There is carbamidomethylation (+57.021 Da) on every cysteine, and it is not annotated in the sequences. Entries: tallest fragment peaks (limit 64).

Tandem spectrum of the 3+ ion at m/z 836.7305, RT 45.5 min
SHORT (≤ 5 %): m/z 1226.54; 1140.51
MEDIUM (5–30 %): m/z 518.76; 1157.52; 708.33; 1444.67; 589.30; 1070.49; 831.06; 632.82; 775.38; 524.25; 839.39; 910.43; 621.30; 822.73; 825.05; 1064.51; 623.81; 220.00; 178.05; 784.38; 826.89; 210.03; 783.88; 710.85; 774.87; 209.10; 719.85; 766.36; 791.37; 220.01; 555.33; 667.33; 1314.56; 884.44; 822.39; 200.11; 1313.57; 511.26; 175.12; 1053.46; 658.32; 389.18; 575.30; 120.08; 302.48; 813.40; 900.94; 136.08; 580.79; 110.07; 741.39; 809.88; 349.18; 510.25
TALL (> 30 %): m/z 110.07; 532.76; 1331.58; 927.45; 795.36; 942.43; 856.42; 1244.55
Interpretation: (+43.01)-RLLEGEDAHLSSSQFSSGSQSSR
Confidence: 80%
Alternative assignments: other, probability 20%
Observed mass: 2507.170 Da
Assigned peaks: 110.07 imm. H, 120.08 imm. F, 175.12 y1, 200.11 b1, 209.10 internal AH, 349.18 y3, 389.18 y8-H2O++, 524.25 b9-NH3++, 532.76 b9++, 555.33 b4, 580.79 b10-NH3++, 589.30 b10++, 621.30 y6, 623.81 b11-H2O++, 632.82 b11++, 667.33 b12-H2O++, 708.33 y7, 710.85 b13-H2O++, 719.85 b13++, 741.39 b6, 774.87 b14-H2O++, 783.88 b14++, 784.38 b14++ 13C, 791.37 y15++, 795.36 y8, 826.89 y16++, 831.06 parent-NH3+++, 839.39 b7-NH3, 856.42 b7, 900.94 b16++, 910.43 b8-NH3, 927.45 b8, 942.43 y9, 1053.46 y10-NH3, 1064.51 b9, 1070.49 y10, 1157.52 y11, 1226.54 y12-H2O, 1244.55 y12, 1313.57 y13-H2O, 1314.56 y13-NH3, 1331.58 y13, 1444.67 y14

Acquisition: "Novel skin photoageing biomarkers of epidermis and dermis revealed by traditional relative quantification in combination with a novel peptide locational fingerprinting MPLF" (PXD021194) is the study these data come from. Species: Homo sapiens. Conditions of this sample: material: skin epidermis. Proteolysis was carried out with trypsin. These are HCD spectra acquired on Q Exactive.